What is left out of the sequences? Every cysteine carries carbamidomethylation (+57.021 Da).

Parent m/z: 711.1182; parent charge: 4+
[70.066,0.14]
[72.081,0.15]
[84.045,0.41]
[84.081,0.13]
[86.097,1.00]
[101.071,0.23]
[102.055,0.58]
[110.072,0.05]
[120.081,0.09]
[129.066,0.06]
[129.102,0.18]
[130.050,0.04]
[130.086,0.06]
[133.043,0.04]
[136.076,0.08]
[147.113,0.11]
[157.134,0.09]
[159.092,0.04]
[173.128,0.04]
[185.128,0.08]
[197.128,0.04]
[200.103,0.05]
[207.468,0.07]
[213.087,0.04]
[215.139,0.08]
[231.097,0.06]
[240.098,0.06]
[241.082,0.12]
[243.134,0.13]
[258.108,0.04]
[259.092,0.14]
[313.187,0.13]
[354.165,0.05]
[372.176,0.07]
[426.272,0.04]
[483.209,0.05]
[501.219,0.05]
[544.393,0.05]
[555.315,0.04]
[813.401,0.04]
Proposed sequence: IAQLEEELEEEQGNTELINDRLKK [90%]
Chemical formula: C120H201N33O46
Calculated mass: 2840.4403 Da
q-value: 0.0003
Observed mass: 2840.444 Da
Residues whose order the peaks leave open: I1-A2, L8-D20, R21-K23
Peak labels:
- 147.113: y1 +K
- 544.393: y4 +RLK
- 185.128: b2 +IA
- 313.187: b3 +Q
- 426.272: b4 +L
- 555.315: b5 +E
- 813.401: b7 +EE
- 129.102: y1-18
- 130.086: y1-17
- 157.134: a2
- 354.165: internal LEE-18
- 372.176: internal LEE
- 501.219: internal LEEE
- 84.045: imm(E-18)
- 84.081: imm(K-17)
- 86.097: imm(L/I)
- 101.071: imm(Q)
- 102.055: imm(E)

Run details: Taxon: Mus musculus. Digestion was done with trypsin. Run on Q Exactive HF.